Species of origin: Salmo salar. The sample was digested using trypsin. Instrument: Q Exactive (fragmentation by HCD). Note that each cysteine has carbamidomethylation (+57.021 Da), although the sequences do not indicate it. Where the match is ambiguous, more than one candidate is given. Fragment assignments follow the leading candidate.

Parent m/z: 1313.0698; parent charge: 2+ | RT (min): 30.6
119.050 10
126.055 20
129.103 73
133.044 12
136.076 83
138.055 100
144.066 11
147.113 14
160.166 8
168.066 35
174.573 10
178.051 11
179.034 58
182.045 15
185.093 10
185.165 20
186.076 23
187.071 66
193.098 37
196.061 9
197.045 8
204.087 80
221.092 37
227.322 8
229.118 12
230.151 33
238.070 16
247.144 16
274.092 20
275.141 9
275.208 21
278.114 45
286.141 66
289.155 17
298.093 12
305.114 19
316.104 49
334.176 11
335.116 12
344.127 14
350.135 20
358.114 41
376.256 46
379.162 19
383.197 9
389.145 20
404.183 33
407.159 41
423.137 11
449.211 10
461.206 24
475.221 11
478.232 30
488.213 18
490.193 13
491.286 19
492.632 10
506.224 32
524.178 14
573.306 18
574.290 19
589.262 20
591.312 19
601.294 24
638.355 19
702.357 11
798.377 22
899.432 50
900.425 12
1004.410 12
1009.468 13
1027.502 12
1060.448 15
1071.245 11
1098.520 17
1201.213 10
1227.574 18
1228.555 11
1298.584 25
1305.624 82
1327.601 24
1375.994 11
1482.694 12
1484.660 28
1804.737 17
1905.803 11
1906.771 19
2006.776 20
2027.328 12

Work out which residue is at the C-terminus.
That is lysine (K).

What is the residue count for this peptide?
Number of residues: 23.

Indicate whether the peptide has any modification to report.
Nope.

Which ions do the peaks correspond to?
147.11 = y1 | 275.21 = y2 | 376.26 = y3 | 491.29 = y4 | 638.36 = y5 | 798.38 = y6 | 899.43 = y7 | 1027.50 = y8 | 1098.52 = y9 | 1227.57 = y10 | 1298.58 = y11 | 1484.66 = y13 | 1804.74 = y15 | 1905.80 = y16 | 1060.45 = y18^2+ | 221.09 = b2 | 278.11 = b3 | 407.16 = b4 | 506.22 = b5 | 129.10 = y1-H2O | 1009.47 = y8-H2O | 389.15 = b4-H2O | 488.21 = b5-H2O | 601.29 = b6-H2O | 702.36 = b7-H2O | 193.10 = a2 | 379.16 = a4 | 478.23 = a5 | 286.14 = internal GEV | 350.14 = internal YGE | 524.18 = internal TCFD | 133.04 = imm. C(cam) | 136.08 = imm. Y

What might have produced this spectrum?
GYGEVLTTCCGEAEAQTCFDTKK
Estimated confidence: 0.99